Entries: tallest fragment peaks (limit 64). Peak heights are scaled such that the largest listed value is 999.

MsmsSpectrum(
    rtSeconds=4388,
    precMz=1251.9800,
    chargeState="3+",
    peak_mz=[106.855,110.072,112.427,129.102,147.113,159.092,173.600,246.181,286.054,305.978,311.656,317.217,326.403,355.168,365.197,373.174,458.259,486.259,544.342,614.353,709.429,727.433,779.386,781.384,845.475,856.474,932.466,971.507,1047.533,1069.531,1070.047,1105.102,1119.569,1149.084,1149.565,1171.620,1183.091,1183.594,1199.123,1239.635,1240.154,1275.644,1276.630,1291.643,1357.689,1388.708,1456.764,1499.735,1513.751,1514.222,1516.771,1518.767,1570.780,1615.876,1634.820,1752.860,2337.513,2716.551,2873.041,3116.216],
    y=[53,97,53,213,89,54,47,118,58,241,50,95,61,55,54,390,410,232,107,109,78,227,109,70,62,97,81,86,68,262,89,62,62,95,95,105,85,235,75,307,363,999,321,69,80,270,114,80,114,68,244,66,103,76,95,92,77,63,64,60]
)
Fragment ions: 147.113 y1 +K; 246.181 y2 +V; 317.217 y3 +A; 544.342 y5 +NL; 845.475 y8 +TAE; 1047.533 y10 +AM; 1275.644 y12 +PM; 1388.708 y13 +L; 1516.771 y14 +Q; 1615.876 y15 +V; 1149.565 y21^2; 1199.123 y22^2 +V; 1514.222 y27^2; 1570.780 y28^2 +L; 1634.820 y29^2 +K; 373.174 b4; 486.259 b5 +I; 614.353 b6 +K; 727.433 b7 +L; 856.474 b8 +E; 971.507 b9 +D; 1171.620 b11 +SL; 1357.689 b12 +W; 1456.764 b13 +V; 1070.047 b19^2; 1119.569 b20^2 +V; 1183.594 b21^2 +Q; 1240.154 b22^2 +L; 129.102 y1-18; 1499.735 y14-17; 932.466 y17-18^2; 355.168 b4-18; 709.429 b7-18; 458.259 a5; 110.072 immonium H; 159.092 immonium W
Match: LGSDIKLEDSLWVSLTDQ(deam)HVQLPMAMTAENLAVK (60%); alternatively LGSDIKLEDSLWVSLTDQHVQLPMAMTAENLAVK as its M+1 isotope (30%)
Deamidation and a 13C precursor both add about 1 Da.
Neutral mass: 3752.918 Da

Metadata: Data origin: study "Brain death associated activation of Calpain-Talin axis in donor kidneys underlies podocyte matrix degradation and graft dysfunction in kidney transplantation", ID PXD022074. Taxon: Homo sapiens. Experimental condition: run type: fraction series; material: kidney cortex biopsy, pooled; fraction: gel slice 15. Proteolytic enzyme: trypsin. Tandem mass spectra were obtained on Q Exactive HF.